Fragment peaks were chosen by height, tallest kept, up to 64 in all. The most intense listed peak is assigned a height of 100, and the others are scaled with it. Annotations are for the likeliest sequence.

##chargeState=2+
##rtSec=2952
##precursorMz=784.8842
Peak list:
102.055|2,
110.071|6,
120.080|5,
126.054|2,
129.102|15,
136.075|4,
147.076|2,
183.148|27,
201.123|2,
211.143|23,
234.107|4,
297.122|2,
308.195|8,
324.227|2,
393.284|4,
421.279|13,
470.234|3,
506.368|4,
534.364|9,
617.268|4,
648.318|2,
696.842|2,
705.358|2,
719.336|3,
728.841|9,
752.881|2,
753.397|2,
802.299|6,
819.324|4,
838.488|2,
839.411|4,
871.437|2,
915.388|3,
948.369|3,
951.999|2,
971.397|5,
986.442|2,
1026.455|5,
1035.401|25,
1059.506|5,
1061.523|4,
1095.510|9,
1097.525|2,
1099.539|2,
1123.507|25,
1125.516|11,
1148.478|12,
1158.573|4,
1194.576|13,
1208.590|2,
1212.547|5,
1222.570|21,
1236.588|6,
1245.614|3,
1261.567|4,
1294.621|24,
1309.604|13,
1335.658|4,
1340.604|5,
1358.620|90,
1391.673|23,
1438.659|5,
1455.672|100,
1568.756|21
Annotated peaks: 147.076 y1 +Q; 234.107 y2 +S; 470.234 y4 +HV; 617.268 y5 +M[+15.9949]; 819.324 y7 +SD; 948.369 y8 +E; 1035.401 y9 +S; 1148.478 y10 +I; 1261.567 y11 +L; 1358.620 y12 +P; 1455.672 y13 +P; 211.143 b2 +LP; 308.195 b3 +P; 421.279 b4 +L; 534.364 b5 +I; 1099.539 b10; 1236.588 b11 +H; 1335.658 b12 +V; 802.299 y7-NH3; 971.397 y9-CH4SO; 1294.621 y12-CH4SO; 1340.604 y12-H2O; 1391.673 y13-CH4SO; 1438.659 y13-NH3; 719.336 y13-H2O++; 183.148 a2; 393.284 a4; 506.368 a5; 1208.590 a11; 752.881 prec-CH4SO++; 1568.756 prec; 201.123 internal IS; 324.227 internal PLI; 102.055 imm. E; 110.071 imm. H
Top hit: LPPLISESDM[+15.9949]HVSQ, probability 0.99
Modifications: oxidation on M10
Mass error: -0.9 ppm
Matched intensity: 72%
Cleavages seen: 12 of 13
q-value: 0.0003
Stretches of unproven order: S8-D9

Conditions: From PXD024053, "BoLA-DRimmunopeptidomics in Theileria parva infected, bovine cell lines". The sample material stems from Bos taurus. Digestion enzyme: none used.